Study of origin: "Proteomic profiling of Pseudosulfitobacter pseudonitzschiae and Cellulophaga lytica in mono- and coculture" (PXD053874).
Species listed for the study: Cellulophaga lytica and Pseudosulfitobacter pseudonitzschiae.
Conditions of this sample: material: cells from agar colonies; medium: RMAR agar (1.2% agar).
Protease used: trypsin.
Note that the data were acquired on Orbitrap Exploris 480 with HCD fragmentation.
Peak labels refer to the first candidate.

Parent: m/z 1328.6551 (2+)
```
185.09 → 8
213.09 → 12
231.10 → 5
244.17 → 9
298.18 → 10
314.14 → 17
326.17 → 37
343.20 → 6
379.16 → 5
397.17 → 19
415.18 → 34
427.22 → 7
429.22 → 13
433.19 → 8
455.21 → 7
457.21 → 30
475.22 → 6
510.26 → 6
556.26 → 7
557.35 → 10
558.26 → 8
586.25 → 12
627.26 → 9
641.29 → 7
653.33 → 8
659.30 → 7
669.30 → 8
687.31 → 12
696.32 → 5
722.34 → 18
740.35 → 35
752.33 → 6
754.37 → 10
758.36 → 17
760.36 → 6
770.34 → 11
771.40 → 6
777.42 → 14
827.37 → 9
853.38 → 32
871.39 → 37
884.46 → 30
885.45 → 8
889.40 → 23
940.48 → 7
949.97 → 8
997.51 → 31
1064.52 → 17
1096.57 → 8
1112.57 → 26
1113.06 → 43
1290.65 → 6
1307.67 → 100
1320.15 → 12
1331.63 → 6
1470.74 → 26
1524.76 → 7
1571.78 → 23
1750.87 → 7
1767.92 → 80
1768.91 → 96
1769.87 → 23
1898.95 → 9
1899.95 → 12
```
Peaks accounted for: 244.17 is y2, 557.35 is y5, 777.42 is y7, 940.48 is y8, 997.51 is y9, 1096.57 is y10, 1307.67 is y12, 1470.74 is y13, 1571.78 is y14, 1767.92 is y16, 884.46 is y16++, 1898.95 is y17, 949.97 is y17++, 1112.57 is y20++, 231.10 is b2, 433.19 is b4, 758.36 is b7, 889.40 is b8, 1290.65 is y12-NH3, 1750.87 is y16-NH3, 213.09 is b2-H2O, 314.14 is b3-H2O, 415.18 is b4-H2O, 627.26 is b6-H2O, 740.35 is b7-H2O, 871.39 is b8-H2O, 1331.63 is b12-H2O, 1320.15 is precursor-NH3++, 298.18 is int(PVT), 326.17 is int(PDL), 427.22 is int(TPDL), 429.22 is int(MPVT), 457.21 is int(PDLM), 653.33 is int(PDLMPV), 1899.95 is y17 iso1
Candidate peptides:
1. ETTTPDLMPVTYPNVGYGYANKPK (0.99)
Modified residues: none
Chemical formula: C120H182N28O38S
Calculated monoisotopic mass: 2655.2891 Da
Bond coverage: 13 of 23
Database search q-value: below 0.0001
Observed mass: 2655.296 Da